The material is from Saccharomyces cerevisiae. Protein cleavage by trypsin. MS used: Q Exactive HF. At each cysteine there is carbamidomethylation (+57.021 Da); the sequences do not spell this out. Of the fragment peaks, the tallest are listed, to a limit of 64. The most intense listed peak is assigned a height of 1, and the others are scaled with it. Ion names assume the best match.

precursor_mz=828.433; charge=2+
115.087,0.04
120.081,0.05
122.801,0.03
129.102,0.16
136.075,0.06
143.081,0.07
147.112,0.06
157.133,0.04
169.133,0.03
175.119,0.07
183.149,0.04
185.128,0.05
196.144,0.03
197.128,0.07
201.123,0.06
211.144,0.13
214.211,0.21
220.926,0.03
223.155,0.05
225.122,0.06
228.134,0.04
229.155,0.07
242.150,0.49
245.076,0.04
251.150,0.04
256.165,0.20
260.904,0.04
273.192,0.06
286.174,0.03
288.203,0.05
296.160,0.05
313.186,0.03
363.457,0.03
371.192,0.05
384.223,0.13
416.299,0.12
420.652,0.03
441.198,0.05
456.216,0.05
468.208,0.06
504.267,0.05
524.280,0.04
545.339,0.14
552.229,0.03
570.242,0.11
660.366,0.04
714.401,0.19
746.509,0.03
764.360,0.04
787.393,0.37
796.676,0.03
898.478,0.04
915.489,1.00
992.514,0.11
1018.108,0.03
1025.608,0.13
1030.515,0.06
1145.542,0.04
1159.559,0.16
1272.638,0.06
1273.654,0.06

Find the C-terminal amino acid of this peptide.
Lysine [K].

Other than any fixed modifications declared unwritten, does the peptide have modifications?
None to report.

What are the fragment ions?
a2 (115.087), y1-H2O (129.102), b2 (143.081), y1 (147.112), b3 (256.165), ALQ internal (313.186), QIE internal (371.192), b4 (384.223), y3 (416.299), y4 (545.339), y5 (660.366), y8 (915.489), y9 (1030.515), y10 (1159.559), y11 (1272.638)

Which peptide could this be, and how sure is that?
AALQIEDPSADELRK
Probability: 0.99
Could also be: none found

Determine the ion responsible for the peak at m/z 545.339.
m/z 545.339: y4, the last 4 residues (ELRK), charge 1+.

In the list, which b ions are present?
b2, b3 and b4.